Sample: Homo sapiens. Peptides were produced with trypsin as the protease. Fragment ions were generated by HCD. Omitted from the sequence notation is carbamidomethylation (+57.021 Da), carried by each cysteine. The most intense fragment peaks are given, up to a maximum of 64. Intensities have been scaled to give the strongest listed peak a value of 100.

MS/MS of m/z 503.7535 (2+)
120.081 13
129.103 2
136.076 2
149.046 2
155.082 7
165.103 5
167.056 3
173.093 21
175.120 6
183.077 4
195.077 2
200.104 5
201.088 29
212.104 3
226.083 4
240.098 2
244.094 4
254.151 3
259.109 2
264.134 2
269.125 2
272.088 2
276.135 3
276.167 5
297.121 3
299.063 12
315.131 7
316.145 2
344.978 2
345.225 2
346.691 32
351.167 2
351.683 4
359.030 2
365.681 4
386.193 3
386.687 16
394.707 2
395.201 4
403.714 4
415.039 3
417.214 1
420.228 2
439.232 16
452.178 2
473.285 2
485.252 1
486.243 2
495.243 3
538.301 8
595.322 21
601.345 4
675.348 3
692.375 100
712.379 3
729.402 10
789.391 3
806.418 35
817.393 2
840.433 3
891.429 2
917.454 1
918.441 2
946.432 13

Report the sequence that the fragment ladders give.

The precursor m/z of 503.7535 at charge 2+ translates to a neutral mass of 1005.492 Da.

The y ions, taken from the C-terminus, build up from water plus a proton (19.018):
y1 175.120: +156.102 = R
y2 276.167: +101.047 = T
y3 439.232: +163.065 = Y
y4 538.301: +99.069 = V
y5 595.322: +57.021 = G
y6 692.375: +97.053 = P
y7 806.418: +114.043 = N
Difference between MH+ and the last y ion: 200.08 = perhaps A + E (order unknown)

From a start of one proton (1.007), the b ions read from the N-terminal end:
b2 201.088: +200.081 = perhaps A + E (order unknown)
b3 315.131: +114.043 = N

What the steps support is (200.081 Da)NPGVYTR; they leave the rest open.

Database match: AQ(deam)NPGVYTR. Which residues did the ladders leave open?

AQ(deam) accounts for the 200.081 gap (calc. 200.080).
The peptide's calculated mass is 1005.488 Da.

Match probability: 99%
Peak identities:
136.076	immonium Y
155.082	int. PG
173.093	a2
175.120	y1
183.077	b2-H2O
201.088	b2
212.104	int. NP
244.094	int. Q(deam)N
254.151	int. PGV
269.125	int. NPG
276.167	y2
297.121	b3-H2O
315.131	b3
346.691	y6^2
394.707	y7-H2O^2
395.201	y7-NH3^2
403.714	y7^2
417.214	int. PGVY
439.232	y3
452.178	b5-NH3
495.243	precursor-NH3^2
538.301	y4
595.322	y5
675.348	y6-NH3
692.375	y6
789.391	y7-NH3
806.418	y7
917.454	y8-H2O
918.441	y8-NH3